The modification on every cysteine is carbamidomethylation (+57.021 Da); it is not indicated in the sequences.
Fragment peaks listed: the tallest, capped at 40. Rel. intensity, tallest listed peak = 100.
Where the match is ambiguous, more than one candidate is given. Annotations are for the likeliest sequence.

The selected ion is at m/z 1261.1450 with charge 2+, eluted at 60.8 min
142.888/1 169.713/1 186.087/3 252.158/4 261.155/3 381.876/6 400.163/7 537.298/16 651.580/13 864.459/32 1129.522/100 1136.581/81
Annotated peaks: 1136.581 [y10]; 864.459 [y7]; 537.298 [y4]; 400.163 [b4-H2O]; 261.155 [y2]; 186.087 [b2]
Call: ANMTIANNVTELIGNTPMVYLNK
How sure: possible

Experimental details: Material from Polytomella sp. SAG 198.80 was analysed. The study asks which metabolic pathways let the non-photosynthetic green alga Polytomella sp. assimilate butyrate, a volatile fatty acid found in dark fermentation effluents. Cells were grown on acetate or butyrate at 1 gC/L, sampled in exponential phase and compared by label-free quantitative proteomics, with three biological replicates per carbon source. Experimental condition: strain: SAG 198.80; material: cells; medium: HBP medium with butyrate (1 gC/L); time: exponential growth phase. The proteins were cleaved with trypsin. The instrument was Q Exactive HF.